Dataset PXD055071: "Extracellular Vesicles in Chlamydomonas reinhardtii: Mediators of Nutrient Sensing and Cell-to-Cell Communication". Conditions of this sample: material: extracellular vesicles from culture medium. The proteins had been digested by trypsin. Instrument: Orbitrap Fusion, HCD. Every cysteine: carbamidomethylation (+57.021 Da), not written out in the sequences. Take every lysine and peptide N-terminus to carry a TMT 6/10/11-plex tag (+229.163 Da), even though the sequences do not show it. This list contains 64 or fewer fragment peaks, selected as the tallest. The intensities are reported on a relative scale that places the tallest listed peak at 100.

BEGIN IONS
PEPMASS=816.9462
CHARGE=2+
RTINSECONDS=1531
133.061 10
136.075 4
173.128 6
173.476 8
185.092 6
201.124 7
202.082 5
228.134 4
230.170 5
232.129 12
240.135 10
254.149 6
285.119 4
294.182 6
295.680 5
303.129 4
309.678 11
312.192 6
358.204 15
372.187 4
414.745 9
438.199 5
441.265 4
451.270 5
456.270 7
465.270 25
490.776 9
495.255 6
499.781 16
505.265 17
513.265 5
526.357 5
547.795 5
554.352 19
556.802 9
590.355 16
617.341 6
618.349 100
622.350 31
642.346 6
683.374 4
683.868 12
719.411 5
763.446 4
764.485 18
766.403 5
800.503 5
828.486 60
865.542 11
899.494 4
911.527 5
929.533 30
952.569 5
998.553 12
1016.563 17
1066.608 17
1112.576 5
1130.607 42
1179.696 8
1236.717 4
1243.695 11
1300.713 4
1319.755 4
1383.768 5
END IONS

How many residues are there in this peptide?
13 amino acid residues.

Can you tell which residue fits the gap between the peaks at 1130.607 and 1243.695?
It works out to 113.088, which fits leucine or isoleucine (L/I) (residue mass 113.084).

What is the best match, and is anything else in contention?
M(ox)QLPLTSNLGTVN [0.99]

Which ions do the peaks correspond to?
618.35 = b3 | 828.49 = b5 | 1130.61 = b8 | 929.53 = b6 | 554.35 = b3-CH4SO | 764.49 = b5-CH4SO | 1066.61 = b8-CH4SO | 505.27 = b2 | 1016.56 = b7 | 590.36 = a3 | 232.13 = y2 | 998.55 = b7-H2O | 1243.70 = b9 | 133.06 = y1 | 1179.70 = b9-CH4SO | 201.12 = internal TV | 173.13 = internal TV-CO | 294.18 = internal PLT-H2O | 312.19 = internal PLT | 513.27 = internal PLTSN | 952.57 = b7-CH4SO | 202.08 = internal SN | 230.17 = intact tag | 911.53 = b6-H2O | 441.27 = b2-CH4SO | 1236.72 = b10-CH4SO | 1300.71 = b10 | 372.19 = y4-H2O | 303.13 = internal TSN | 228.13 = internal NL | 285.12 = internal TSN-H2O

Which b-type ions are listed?
b2, b3, b5, b6, b7, b8, b9 and b10.

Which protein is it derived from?
Uncharacterized protein (CHLRE_09g392867v5, A0A2K3DCH9), residues 2380 to 2392 (not unique: other genes encoding it, 1).